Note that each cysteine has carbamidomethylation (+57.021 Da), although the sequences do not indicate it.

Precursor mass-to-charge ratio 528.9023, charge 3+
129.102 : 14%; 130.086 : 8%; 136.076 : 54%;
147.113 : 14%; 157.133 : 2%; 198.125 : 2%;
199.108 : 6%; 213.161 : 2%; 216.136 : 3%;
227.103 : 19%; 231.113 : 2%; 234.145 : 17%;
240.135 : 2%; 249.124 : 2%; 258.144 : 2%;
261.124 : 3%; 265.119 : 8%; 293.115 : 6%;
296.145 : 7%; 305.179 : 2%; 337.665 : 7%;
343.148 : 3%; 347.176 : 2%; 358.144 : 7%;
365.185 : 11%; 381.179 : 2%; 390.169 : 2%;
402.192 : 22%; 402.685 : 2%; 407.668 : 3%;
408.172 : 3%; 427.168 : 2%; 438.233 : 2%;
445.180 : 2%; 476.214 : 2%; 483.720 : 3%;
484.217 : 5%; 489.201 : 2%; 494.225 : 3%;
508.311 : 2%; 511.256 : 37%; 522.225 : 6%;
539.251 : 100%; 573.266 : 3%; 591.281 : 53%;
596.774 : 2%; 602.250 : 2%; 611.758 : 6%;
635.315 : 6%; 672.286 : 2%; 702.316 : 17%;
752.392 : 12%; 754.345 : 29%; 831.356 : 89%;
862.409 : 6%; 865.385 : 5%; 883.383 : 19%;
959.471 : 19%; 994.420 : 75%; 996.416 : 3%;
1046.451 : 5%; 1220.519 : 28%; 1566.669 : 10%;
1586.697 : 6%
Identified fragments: 147.113 y1 +K | 234.145 y2 +S | 365.185 y3 +M | 494.225 y4 +E | 591.281 y5 +P | 296.145 y5^2+ | 754.345 y6 +Y | 883.383 y7 +E | 1046.451 y8 +Y | 402.192 b3 +RMN | 539.251 b4 +H | 702.316 b5 +Y | 831.356 b6 +E | 994.420 b7 +Y | 1220.519 b9 +PE | 129.102 y1-H2O | 130.086 y1-NH3 | 216.136 y2-H2O | 347.176 y3-H2O | 476.214 y4-H2O | 573.266 y5-H2O | 522.225 b4-NH3 | 261.124 b4-H2O^2+ | 343.148 b5-NH3^2+ | 407.668 b6-NH3^2+ | 489.201 b7-NH3^2+ | 602.250 b9-NH3^2+ | 511.256 a4 | 199.108 internal PE-CO | 227.103 internal PE | 265.119 internal YE-CO | 293.115 internal YE | 358.144 internal PEM | 390.169 internal EYP | 136.076 imm Y
Shortlist: {"RMNHYEYPEMSK": "99%"}
PTMs: none | Formula: C68H101N19O21S2 | Monoisotopic mass: 1583.6861 Da | Precursor error: -0.6 ppm | Cleavages seen: 9 of 11 | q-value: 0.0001

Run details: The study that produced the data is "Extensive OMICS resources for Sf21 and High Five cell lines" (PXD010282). Organisms in this study: Spodoptera frugiperda and Trichoplusia ni. Conditions of this sample: strain: High Five; material: cells; extract: tryptic peptides, high pH reversed-phase prefractionated; method: MaxQuant Andromeda peak list, HCD FTMS. Proteolytic enzyme: trypsin. Fragment peaks have been charge-reduced to 1+ wherever their charge could be determined.